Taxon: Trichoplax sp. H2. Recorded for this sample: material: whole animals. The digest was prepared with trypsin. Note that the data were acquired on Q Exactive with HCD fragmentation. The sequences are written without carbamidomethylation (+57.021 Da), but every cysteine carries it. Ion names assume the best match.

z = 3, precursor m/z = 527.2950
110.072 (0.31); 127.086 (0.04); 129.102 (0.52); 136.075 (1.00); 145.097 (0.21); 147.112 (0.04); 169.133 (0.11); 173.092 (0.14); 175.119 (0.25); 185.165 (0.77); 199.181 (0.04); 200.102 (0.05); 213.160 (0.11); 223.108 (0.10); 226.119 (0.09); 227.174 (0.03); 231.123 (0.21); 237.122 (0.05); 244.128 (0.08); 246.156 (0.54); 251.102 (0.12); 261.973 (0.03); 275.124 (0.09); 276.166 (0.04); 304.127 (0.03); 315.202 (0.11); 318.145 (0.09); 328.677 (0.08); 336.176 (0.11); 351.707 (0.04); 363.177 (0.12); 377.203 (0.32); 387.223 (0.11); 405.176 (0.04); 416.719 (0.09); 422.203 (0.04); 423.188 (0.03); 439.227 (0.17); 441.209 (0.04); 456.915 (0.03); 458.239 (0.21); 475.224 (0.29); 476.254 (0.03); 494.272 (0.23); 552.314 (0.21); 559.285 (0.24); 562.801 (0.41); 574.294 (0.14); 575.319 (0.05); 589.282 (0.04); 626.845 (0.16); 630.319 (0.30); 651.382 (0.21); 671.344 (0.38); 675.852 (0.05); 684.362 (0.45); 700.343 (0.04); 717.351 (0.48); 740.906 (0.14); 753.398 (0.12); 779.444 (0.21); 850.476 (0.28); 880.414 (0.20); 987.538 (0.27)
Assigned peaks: 110.072 = H immonium, 136.075 = Y immonium, 175.119 = y1+, 185.165 = a2+, 200.102 = AQ internal, 213.160 = b2+, 244.128 = DK internal, 275.124 = HH internal, 276.166 = y2+, 422.203 = y3-NH3+, 439.227 = y3+, 494.272 = y8++, 552.314 = y4+, 562.801 = y9++, 626.845 = y10++, 651.382 = y5+, 675.852 = y11-NH3++, 684.362 = y11++, 740.906 = y12++, 779.444 = y6+, 850.476 = y7+, 987.538 = y8+
Ranked matches:
1. VIDKHHAQVIYTR | 99%
Calculated mass: 1578.8631 Da | Cleavages seen: 12 of 12 | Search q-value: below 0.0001 | Stretches of unproven order: none